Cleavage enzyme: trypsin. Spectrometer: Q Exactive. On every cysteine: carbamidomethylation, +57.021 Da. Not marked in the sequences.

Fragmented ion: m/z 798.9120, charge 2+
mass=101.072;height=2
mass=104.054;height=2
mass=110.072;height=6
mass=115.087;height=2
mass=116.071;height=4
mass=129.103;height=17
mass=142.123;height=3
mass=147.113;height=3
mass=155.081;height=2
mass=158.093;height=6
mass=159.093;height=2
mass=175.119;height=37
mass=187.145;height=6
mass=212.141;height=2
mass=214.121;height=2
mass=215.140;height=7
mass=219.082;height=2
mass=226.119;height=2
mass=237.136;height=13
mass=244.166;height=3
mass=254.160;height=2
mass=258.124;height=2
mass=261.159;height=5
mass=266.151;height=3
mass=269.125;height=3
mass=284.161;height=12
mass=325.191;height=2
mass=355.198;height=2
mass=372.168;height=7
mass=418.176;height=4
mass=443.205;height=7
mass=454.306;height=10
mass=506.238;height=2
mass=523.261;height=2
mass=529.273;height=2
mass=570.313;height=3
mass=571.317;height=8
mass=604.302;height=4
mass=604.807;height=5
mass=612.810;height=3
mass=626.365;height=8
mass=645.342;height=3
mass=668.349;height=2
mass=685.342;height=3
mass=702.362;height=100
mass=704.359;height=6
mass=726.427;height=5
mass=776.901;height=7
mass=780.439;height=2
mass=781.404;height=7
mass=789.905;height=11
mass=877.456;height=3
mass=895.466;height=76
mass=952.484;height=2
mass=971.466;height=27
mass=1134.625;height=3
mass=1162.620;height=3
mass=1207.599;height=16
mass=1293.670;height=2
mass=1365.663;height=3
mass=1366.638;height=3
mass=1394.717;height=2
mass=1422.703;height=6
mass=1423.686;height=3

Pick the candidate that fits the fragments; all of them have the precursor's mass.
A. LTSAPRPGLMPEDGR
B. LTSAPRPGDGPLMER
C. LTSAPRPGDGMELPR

B; LTSAPRPGDGPLMER. Match counts for b and y ions: 8 for A, 13 for B and 11 for C.

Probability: 99%
Annotation:
imm M	104.054
int(PG)	155.081
y1-NH3	158.093
y1	175.119
a2	187.145
b2	215.140
int(PR)	254.160
b3-H2O	284.161
b4-H2O	355.198
y3-NH3	418.176
int(PRPGD)	523.261
y11-NH3++	604.302
y11-NH3++ isotope	604.807
y11++	612.810
b6	626.365
y5	645.342
y6-NH3	685.342
y6	702.362
b8	780.439
parent-H2O++	789.905
b9-H2O	877.456
b9	895.466
b10	952.484
y9	971.466
a12	1134.625
b12	1162.620
y11-NH3	1207.599
b13	1293.670
y13-NH3	1365.663
a14	1394.717
b14	1422.703